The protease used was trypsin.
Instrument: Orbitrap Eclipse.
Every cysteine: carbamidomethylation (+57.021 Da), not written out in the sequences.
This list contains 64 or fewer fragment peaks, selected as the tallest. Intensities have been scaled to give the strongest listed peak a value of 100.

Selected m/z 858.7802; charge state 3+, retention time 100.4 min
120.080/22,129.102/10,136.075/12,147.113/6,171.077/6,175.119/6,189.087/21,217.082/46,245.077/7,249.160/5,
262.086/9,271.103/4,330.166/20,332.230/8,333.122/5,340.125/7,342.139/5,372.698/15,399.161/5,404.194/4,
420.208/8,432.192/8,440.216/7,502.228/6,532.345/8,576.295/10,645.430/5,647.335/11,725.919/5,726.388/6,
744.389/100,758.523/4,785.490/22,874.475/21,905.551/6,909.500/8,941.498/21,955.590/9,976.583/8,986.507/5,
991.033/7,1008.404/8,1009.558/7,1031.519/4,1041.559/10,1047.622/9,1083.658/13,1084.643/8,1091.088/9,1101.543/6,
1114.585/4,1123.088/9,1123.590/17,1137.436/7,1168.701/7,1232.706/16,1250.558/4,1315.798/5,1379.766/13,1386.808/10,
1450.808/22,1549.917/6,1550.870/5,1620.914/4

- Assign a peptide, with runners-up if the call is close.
  SEIYTVNM(ox)AVAFGQAAM(ox)LLSLGKK
Conf.: near certain

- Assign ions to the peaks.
  217.082 b2; 120.080 imm F; 1450.808 y14; 941.498 y18^2; 189.087 a2; 330.166 b3; 1123.590 y21^2 isotope; 1232.706 y12; 1379.766 y13; 136.075 imm Y; 1041.559 y20^2; 129.102 y1-H2O; 1386.808 y14-CH4SO; 1091.088 y21-CH4SO^2; 1047.622 y10; 1123.088 y21^2; 262.086 internal NM(ox); 976.583 y9; 332.230 y3; 909.500 y18-CH4SO^2; 532.345 y5; 432.192 internal VNM(ox)A; 1168.701 y12-CH4SO; 1009.558 y20-CH4SO^2; 991.033 y19^2; 147.113 y1; 905.551 y8; 333.122 internal NM(ox)A; 645.430 y6; 1114.585 y21-NH3^2; 1620.914 y16; 404.194 internal AFGQ

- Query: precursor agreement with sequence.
  A theoretical m/z of 858.7817 puts the error at -1.8 ppm.

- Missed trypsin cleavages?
  No cut occurred after K23, so the count is 1.

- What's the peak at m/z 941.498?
  You are looking at y18^2 at m/z 941.498, which corresponds to the last 18 residues (NMAVAFGQAAMLLSLGKK), charge 2+.